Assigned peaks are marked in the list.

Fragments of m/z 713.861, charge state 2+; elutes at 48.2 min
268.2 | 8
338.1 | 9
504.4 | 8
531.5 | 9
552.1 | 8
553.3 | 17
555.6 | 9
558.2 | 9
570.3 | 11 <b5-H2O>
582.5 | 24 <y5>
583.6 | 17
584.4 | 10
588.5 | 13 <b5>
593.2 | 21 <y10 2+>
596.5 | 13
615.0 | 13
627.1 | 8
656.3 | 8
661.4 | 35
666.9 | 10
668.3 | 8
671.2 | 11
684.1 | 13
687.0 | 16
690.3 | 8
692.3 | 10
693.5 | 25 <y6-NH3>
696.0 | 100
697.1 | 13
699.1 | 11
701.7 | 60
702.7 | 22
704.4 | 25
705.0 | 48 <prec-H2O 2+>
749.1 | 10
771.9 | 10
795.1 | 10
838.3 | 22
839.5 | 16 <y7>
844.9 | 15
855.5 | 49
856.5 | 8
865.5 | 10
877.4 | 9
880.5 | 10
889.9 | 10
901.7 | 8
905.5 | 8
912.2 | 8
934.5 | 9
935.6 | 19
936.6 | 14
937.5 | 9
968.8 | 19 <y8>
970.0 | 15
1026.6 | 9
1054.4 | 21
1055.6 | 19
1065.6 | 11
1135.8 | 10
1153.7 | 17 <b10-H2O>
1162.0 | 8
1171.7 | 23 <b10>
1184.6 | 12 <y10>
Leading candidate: EIESEEQNLVTK[+8.0142], 99%
Mods: a heavy SILAC label on K12
Molecular formula: C53[13C]6H99N13[15N]2O25
Intensity explained: 22%
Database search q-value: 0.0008
Neutral mass: 1425.707 Da

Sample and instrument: Sample origin: Mus musculus. Sample conditions: strain: MIN6; material: cell lysate; treatment: RNA pull-down; bait: Pax6os1 (heavy) mixed with Slc16a1 3' UTR control (light). Digest: trypsin. The measurements used Orbitrap Fusion as the mass spectrometer and CID for fragmentation. Expect fragment mass errors of up to 0.5 m/z.